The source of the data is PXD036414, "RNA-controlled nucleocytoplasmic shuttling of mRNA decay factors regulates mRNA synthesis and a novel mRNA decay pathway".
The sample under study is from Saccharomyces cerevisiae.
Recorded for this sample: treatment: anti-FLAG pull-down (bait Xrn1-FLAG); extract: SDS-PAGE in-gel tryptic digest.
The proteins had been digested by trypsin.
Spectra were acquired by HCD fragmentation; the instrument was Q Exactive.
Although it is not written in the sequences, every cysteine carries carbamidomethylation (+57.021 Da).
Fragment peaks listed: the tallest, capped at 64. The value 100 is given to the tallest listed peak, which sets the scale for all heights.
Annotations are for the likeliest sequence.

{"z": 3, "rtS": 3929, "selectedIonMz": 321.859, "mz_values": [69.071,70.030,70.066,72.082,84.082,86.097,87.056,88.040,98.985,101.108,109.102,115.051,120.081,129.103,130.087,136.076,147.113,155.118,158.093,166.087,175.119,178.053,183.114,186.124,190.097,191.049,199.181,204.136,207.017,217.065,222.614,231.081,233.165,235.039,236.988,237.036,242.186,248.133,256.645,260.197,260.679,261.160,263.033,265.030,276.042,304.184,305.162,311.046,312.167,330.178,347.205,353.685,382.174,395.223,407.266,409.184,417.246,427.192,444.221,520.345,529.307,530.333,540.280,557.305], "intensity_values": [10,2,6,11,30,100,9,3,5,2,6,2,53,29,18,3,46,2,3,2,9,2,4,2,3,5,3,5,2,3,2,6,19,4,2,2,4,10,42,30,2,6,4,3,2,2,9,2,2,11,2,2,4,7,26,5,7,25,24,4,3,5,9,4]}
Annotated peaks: 147.11 (y(1) +K), 260.20 (y(2) +I), 407.27 (y(3) +F), 204.14 (y(3) 2+), 520.35 (y(4) +I), 260.68 (y(4) 2+), 186.12 (b(2) +KG), 330.18 (b(4) +SG), 444.22 (b(5) +N), 222.61 (b(5) 2+), 557.31 (b(6) +I), 129.10 (y(1)-H2O), 130.09 (y(1)-NH3), 242.19 (y(2)-H2O), 312.17 (b(4)-H2O), 427.19 (b(5)-NH3), 540.28 (b(6)-NH3), 101.11 (a(1)), 529.31 (a(6)), 233.17 (int. IF-CO), 261.16 (int. IF), 84.08 (Imm-K-NH3), 86.10 (Imm-L/I), 87.06 (Imm-N), 120.08 (Imm-F)
Rank 1: KGSGNIFIK (very strong, 99%)
PTMs: none
Monoisotopic mass: 962.5549 Da
Explained intensity: 69%
Bond coverage: 6 of 8
From protein: Polyadenylate-binding protein, cytoplasmic and nuclear (PAB1, P04147)